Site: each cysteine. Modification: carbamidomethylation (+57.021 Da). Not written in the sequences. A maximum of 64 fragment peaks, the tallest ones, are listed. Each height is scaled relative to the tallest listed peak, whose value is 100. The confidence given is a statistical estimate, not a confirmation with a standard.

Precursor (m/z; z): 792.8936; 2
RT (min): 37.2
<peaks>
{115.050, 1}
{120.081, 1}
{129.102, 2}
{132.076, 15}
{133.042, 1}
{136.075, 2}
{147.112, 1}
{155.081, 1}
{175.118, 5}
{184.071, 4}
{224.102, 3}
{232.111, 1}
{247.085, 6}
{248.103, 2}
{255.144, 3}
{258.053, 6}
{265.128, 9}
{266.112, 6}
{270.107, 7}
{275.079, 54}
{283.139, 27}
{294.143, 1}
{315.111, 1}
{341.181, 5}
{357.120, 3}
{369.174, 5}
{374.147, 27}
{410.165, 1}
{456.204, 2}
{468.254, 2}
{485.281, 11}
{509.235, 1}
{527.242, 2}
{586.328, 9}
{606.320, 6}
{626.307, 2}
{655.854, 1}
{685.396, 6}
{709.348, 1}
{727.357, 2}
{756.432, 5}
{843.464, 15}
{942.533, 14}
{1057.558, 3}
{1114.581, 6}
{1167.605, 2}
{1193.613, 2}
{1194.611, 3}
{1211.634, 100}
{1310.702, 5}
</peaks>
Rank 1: NCVPGDVSAVTPGGVR
Probability: 0.99
Mods: only the fixed ones | Calculated monoisotopic mass: 1583.7726 Da | Error: +0.0 ppm | Explained intensity: 77% | Source protein: Serine hydroxymethyltransferase (PTTT1_LOCUS44092, A0A8J9TKJ8) | Protein positions: 363-378 | Residues the ladder does not order: N1-C2, P12-V15
Assignments:
mz,ion
115.050,int. GG
133.042,imm. C(cam)
155.081,int. PG
175.118,y1+
247.085,a2+
258.053,b2-NH3+
270.107,int. PGD
275.079,b2+
357.120,b3-NH3+
369.174,int. VPGD
374.147,b3+
456.204,int. PGDVS
468.254,y5-NH3+
485.281,y5+
527.242,int. PGDVSA
586.328,y6+
606.320,y13++
655.854,y14++
685.396,y7+
727.357,y15-NH3++
756.432,y8+
843.464,y9+
942.533,y10+
1057.558,y11+
1114.581,y12+
1193.613,y13-H2O+
1194.611,y13-NH3+
1211.634,y13+
1310.702,y14+

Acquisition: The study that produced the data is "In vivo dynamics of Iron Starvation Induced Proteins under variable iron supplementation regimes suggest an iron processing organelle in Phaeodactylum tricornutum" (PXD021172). Species of origin: Phaeodactylum tricornutum. Enzyme: trypsin. Source instrument: Q Exactive Plus.